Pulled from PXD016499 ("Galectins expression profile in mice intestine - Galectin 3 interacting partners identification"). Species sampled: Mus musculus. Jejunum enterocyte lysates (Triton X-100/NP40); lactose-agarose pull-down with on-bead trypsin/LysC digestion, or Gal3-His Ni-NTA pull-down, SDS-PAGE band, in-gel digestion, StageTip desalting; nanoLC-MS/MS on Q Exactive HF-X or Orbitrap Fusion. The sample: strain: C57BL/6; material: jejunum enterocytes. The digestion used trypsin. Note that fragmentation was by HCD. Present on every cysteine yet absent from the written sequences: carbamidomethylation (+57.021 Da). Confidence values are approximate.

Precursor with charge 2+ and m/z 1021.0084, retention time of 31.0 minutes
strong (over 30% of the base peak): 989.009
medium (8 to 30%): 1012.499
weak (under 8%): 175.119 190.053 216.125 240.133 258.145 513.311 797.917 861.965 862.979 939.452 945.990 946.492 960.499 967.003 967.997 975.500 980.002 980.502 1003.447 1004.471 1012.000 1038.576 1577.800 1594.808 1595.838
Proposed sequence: [+42.0106]-M[+15.9949]EKPAASTEPQGSRPALGR (prob. 0.90)
Calculated mass: 2040.0058 Da
Error: -1.8 ppm
Bonds covered: 6 of 18
From protein: START domain-containing protein 10 (Stard10, Q9JMD3)
Residues: 1-19
Precursor neutral mass: 2040.002 Da
Order not fixed by the main ion series: P4-E9, P10-R14, P15-G18
Fragment matches: 175.119 -> y1 | 513.311 -> y5 | 1038.576 -> y10 | 797.917 -> y16++ | 861.965 -> y17++ | 190.053 -> b1 | 1003.447 -> b9 | 1577.800 -> y16-NH3 | 989.009 -> precursor-CH4SO++ | 1012.000 -> precursor-H2O++ | 1012.499 -> precursor-NH3++ | 240.133 -> internal PAA